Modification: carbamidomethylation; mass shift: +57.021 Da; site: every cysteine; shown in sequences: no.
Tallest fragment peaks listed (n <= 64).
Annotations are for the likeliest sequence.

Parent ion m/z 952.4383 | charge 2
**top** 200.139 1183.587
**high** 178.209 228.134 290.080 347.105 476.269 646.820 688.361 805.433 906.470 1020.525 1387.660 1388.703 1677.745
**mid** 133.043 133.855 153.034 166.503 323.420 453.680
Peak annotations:
ion	m/z
y4	476.269
y7	805.433
y8	906.470
y9	1020.525
y10	1183.587
y12	1387.660
b2	228.134
a2	200.139
internal-CE	290.080
imm C(cam)	133.043
Candidate peptides:
* NLCEGFYNTTLDDTIK, fairly confident
Molecular formula: C82H126N20O30S; Monoisotopic mass: 1902.8669 Da; Share of listed intensity explained: 64%; From protein: Uncharacterized protein LOC113496571 (LOC113496571, A0A7E5VU14); Protein positions: 158-173; Order not fixed by the main ion series: N1-L2, C3-E4, G5-F6, T10-D12, D13-K16

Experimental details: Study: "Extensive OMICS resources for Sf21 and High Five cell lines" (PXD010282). Species listed for the study: Spodoptera frugiperda and Trichoplusia ni. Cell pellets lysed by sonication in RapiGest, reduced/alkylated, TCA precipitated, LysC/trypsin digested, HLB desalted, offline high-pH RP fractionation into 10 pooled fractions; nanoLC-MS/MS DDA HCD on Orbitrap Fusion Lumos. Proteolytic enzyme: trypsin. Multiply charged fragments may be listed at their singly charged m/z, since the data were charge-deconvoluted.